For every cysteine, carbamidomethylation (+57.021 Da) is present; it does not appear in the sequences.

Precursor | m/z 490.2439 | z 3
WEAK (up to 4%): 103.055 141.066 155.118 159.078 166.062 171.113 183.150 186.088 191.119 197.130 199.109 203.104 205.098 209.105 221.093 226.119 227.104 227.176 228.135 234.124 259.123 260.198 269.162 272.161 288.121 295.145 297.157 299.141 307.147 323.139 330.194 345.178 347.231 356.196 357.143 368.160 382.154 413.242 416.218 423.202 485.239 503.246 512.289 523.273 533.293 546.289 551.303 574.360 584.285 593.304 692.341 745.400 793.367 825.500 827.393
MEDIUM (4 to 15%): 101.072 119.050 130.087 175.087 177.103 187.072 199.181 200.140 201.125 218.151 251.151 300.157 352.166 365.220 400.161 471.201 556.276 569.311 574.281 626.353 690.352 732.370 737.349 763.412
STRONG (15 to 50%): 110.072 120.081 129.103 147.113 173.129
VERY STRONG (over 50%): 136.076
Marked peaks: [(147.11, "y1 +K"), (218.15, "y2 +A"), (365.22, "y3 +F"), (512.29, "y4 +F"), (569.31, "y5 +G"), (732.37, "y6 +Y"), (503.25, "b5"), (574.28, "b6 +A"), (737.35, "b7 +Y"), (129.10, "y1-18"), (130.09, "y1-17"), (200.14, "y2-18"), (201.13, "y2-17"), (199.11, "b2-17"), (269.16, "b3-18"), (356.20, "b4-18"), (485.24, "b5-18"), (556.28, "b6-18"), (546.29, "a6"), (141.07, "int SA-18"), (159.08, "int SA"), (177.10, "int GF-28"), (205.10, "int GF"), (221.09, "int YG"), (288.12, "int ASE"), (295.15, "int FF"), (352.17, "int GFF"), (368.16, "int YGF"), (423.20, "int GFFA"), (120.08, "Imm-F"), (136.08, "Imm-Y")]
Proposed sequence: KSASEAYYGFFAK
ID confidence: firm
Modifications: none; Monoisotopic mass: 1467.7034 Da; Precursor error: +4.4 ppm; Share of listed intensity explained: 61%
Another precursor seems to contribute: DFHALQNANISIK (3+), giving y2 260.20, y3 347.23, b3 400.16, b4 471.20, y5 574.36, b5 584.29

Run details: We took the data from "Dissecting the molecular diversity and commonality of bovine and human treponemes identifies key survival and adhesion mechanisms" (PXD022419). Sample conditions: material: cell pellet. Cleaved with trypsin. Spectra were acquired on Q Exactive.